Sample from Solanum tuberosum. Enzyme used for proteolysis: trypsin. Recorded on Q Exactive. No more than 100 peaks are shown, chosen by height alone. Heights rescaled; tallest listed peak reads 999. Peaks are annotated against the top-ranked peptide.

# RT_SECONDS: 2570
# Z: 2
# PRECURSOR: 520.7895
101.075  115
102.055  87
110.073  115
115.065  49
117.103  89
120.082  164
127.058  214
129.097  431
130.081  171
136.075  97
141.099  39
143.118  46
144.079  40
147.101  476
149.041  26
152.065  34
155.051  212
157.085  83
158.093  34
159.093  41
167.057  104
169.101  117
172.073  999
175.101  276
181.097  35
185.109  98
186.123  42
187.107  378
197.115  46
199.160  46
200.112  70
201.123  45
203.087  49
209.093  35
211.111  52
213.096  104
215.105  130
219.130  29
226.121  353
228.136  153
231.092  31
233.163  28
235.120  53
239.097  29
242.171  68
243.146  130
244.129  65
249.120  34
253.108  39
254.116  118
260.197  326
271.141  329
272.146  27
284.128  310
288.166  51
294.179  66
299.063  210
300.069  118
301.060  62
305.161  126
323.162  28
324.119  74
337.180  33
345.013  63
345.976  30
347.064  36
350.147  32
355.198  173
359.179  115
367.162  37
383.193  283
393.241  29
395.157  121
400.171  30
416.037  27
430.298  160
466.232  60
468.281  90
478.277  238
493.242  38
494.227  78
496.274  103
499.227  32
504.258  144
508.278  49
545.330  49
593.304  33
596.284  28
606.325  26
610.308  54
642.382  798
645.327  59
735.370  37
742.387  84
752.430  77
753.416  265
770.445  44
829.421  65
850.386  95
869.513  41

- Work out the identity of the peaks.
  a2 (144.079) | b2 (172.073) | a3 (243.146) | b3-NH3 (254.116) | y2 (260.197) | b3 (271.141) | b3+i (272.146) | internal PDAV (383.193) | y4 (430.298) | internal PDAVL (496.274) | y5 (545.330) | y6 (642.382) | y7-H2O (752.430) | y7-NH3 (753.416) | y7 (770.445) | y8 (869.513)

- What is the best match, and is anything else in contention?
  GNVQPDAVLK
Conf.: secure, 99%